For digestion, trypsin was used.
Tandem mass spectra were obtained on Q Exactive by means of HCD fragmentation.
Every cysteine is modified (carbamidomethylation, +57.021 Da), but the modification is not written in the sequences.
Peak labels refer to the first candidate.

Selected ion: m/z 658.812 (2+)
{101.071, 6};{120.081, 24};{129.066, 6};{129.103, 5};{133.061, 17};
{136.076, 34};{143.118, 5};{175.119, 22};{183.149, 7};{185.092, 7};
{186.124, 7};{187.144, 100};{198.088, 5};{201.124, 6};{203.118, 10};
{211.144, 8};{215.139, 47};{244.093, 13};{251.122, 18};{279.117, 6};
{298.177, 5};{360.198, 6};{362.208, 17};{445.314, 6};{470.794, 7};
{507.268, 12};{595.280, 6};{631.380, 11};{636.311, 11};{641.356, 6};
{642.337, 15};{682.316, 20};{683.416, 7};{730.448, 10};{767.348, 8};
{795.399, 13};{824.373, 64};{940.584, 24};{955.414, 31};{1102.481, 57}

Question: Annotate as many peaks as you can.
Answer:
187.14 → a(2)
824.37 → y(7)
1102.48 → y(9)
215.14 → b(2)
955.41 → y(8)
120.08 → immonium F
175.12 → y(1)
251.12 → int FM-CO
362.21 → b(3)
507.27 → y(4)
636.31 → y(5)
767.35 → y(6)
360.20 → y(3)
279.12 → int FM
101.07 → immonium Q

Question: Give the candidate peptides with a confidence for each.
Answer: TIFMGMEFGQR (very high, 99%)

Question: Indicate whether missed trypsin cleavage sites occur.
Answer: Zero missed sites.